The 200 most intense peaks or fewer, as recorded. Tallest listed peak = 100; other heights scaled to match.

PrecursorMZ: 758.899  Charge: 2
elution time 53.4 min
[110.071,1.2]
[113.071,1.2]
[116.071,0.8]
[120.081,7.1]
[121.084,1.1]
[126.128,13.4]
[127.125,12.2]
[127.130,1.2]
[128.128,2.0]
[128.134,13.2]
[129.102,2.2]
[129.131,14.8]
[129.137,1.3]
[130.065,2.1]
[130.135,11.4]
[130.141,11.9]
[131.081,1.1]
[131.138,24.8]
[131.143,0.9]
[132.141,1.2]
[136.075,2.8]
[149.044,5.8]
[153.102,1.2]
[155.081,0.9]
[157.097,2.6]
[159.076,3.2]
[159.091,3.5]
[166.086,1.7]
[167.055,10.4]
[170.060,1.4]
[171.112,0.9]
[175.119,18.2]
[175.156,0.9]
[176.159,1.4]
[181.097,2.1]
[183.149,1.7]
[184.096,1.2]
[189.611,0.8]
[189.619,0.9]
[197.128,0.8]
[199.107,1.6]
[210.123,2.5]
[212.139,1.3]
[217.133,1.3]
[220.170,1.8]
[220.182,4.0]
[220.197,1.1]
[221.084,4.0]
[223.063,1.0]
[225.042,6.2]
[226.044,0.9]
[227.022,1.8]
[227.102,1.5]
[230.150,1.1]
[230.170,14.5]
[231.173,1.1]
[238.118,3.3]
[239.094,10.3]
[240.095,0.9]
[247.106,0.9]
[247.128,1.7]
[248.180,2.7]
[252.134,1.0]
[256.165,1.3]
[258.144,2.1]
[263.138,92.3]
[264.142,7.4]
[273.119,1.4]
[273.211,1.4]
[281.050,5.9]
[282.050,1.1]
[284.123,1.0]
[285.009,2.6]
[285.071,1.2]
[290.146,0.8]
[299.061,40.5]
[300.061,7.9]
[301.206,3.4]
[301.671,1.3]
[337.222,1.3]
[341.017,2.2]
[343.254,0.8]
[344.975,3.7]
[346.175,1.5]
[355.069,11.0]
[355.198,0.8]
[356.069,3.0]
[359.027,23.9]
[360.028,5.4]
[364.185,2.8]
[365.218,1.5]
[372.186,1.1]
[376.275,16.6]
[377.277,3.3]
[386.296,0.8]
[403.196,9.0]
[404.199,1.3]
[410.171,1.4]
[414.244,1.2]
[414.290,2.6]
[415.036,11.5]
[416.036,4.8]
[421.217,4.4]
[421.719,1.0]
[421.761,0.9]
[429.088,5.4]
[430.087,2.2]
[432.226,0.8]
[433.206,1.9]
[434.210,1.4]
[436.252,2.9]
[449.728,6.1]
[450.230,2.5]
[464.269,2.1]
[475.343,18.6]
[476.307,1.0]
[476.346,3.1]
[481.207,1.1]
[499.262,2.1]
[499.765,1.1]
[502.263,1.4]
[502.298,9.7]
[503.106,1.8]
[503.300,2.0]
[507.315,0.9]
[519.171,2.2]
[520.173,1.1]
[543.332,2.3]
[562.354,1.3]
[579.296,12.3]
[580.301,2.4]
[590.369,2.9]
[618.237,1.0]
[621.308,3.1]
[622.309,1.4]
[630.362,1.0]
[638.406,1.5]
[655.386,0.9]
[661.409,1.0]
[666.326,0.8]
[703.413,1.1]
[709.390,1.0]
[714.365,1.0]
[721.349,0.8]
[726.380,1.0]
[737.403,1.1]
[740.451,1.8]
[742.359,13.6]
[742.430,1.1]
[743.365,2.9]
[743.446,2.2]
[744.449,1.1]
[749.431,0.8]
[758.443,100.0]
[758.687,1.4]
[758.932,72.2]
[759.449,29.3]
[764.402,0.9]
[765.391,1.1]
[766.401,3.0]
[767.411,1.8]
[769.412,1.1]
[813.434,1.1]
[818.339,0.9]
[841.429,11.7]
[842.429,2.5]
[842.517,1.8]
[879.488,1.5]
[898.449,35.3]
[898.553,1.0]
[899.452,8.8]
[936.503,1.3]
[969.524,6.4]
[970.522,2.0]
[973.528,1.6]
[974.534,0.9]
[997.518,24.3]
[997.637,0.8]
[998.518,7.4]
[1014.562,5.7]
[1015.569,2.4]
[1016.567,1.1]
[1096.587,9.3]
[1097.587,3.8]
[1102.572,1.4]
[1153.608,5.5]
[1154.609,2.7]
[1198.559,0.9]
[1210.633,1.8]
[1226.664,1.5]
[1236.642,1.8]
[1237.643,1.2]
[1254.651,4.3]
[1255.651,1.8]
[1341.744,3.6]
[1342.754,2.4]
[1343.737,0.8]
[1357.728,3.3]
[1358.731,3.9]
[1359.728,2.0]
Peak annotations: 166.086 is y1+ +F; 263.138 is y2+ +P; 364.185 is y3+ +T; 301.206 is b1+ +(+229.16)-A; 464.269 is b2+ +Y; 579.296 is b3+ +D; 742.359 is b4+ +Y; 841.429 is b5+ +V; 898.449 is b6+ +G; 997.518 is b7+ +V; 1096.587 is b8+ +V; 1153.608 is b9+ +G; 1254.651 is b10+ +T; 346.175 is y3-H2O+; 403.196 is y4-H2O+; 502.263 is y5-H2O+; 1236.642 is b10-H2O+; 273.211 is a1+; 714.365 is a4+; 813.434 is a5+; 969.524 is a7+; 1226.664 is a10+; 129.102 is int(VG-CO); 131.081 is int(GT-CO); 157.097 is int(VG); 159.076 is int(GT); 171.112 is int(TP-CO); 181.097 is int(TP-H2O); 199.107 is int(TP); 256.165 is int(VGV); 258.144 is int(VGT); 355.198 is int(VGTP); 120.081 is immonium F; 136.075 is immonium Y; 230.170 is whole tag; 126.128 is reporter; 127.125 is reporter; 127.130 is reporter; 128.128 is reporter; 128.134 is reporter; 129.131 is reporter; 129.137 is reporter; 130.135 is reporter; 130.141 is reporter; 131.138 is reporter; 131.143 is reporter; 121.084 is immonium F iso1; 132.141 is reporter iso1; 231.173 is whole tag iso1; 264.142 is y2+ iso1; 404.199 is y4-H2O+ iso1; 580.301 is b3+ iso1; 743.365 is b4+ iso1; 842.429 is b5+ iso1; 899.452 is b6+ iso1; 970.522 is a7+ iso1; 998.518 is b7+ iso1; 1097.587 is b8+ iso1; 1154.609 is b9+ iso1; 1237.643 is b10-H2O+ iso1; 1255.651 is b10+ iso1
Proposed sequence: (+229.16)-AYDYVGVVGTPF (confidence 99%)
Mods: a TMT 6/10/11-plex tag on the N-terminus | Theoretical neutral mass: 1515.7812 Da | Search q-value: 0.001 | Organism: Oceanidesulfovibrio marinus | Measured neutral mass: 1515.783 Da | Specificity: one end was not made by the enzyme | Residues the ladder does not order: none

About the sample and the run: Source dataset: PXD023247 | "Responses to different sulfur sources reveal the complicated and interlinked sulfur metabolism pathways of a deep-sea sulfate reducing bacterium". Derived from Oceanidesulfovibrio marinus. Recorded for this sample: run type: fraction series; strain: CS1; material: cells. Protease for the digest: trypsin. For these measurements the instrument was Q Exactive Plus and fragmentation was done by HCD.